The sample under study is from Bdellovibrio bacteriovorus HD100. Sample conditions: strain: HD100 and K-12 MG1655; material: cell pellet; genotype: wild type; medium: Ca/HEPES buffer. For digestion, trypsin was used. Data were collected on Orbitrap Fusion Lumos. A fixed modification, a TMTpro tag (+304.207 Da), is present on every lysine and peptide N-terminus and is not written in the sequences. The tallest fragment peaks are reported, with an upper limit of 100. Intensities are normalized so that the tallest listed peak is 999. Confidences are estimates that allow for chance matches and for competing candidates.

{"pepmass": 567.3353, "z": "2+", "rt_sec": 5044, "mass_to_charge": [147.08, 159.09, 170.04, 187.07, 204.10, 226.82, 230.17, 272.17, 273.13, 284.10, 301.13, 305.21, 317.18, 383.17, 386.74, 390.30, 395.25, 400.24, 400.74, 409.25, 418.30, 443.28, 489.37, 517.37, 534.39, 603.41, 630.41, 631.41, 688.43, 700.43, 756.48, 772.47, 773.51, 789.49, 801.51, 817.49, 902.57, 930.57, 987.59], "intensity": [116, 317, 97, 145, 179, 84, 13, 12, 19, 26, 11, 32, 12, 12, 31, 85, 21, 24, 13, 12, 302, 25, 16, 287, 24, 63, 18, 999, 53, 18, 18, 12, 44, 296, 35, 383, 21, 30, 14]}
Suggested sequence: LVNWIGQ (confidence 0.99)
Molecular formula: C47[13C]7H85N11[15N]2O13
Calculated monoisotopic mass: 1132.6565 Da
Mass error: -0.4 ppm
Intensity explained: 85%
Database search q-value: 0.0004
Protein: Adventurous gliding motility protein U (B9G79_14345, A0A1Z3NB59)
Protein positions: 1060-1066
Organism: Bdellovibrio bacteriovorus
Neutral mass: 1132.656 Da
Fragment matches: 147.08 y1 +Q; 204.10 y2 +G; 317.18 y3 +I; 418.30 b1 +L; 517.37 b2 +V; 631.41 b3 +N; 817.49 b4 +W; 930.57 b5 +I; 987.59 b6 +G; 187.07 y2-NH3; 390.30 a1; 489.37 a2; 603.41 a3; 789.49 a4; 902.57 a5; 273.13 int. NW-CO; 301.13 int. NW; 159.09 imm. W; 305.21 whole tag